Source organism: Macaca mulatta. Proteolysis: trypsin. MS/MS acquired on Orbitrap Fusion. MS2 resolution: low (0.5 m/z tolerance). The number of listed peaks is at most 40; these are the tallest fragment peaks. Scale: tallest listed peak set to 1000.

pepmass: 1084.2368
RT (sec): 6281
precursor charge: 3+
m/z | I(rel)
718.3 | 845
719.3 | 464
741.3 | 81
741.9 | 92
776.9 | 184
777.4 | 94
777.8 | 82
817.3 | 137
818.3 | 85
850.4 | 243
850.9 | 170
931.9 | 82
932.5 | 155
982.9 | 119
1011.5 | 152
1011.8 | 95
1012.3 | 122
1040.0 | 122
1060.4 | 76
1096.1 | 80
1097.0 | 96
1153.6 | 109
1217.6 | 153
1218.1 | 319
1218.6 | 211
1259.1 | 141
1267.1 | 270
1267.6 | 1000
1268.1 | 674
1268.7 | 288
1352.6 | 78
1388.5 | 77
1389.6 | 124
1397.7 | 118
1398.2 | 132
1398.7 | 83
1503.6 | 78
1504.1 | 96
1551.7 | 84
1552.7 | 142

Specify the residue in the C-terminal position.
It is arginine (R).

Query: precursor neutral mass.
3249.689 Da, the result of (m/z minus 1.00728) times 3.

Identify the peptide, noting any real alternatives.
* [TMTpro]-K[TMTpro]EPFELEAFYTNLNEVPYPDAR (99%)

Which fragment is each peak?
718.3 y6, 719.3 y6 13C, 741.3 b7^2, 817.3 y7, 818.3 y7 13C, 850.4 y14^2 or b9^2, 931.9 b10^2, 982.9 b11^2, 1040.0 b12^2, 1060.4 y9, 1096.1 b13^2, 1153.6 b14^2, 1218.1 b15^2, 1267.6 b16^2, 1352.6 b6, 1388.5 y12, 1397.7 b18^2, 1503.6 b20^2, 1551.7 y13, 1552.7 b8

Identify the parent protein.
Heat shock 70 kDa protein 4L (HSPA4L, A0A1D5R641), residues 437 to 458 (not unique: other genes encoding it, 1).

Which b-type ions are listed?
b6, b7, b8, b10, b11, b12, b13, b14, b15, b16, b18 and b20.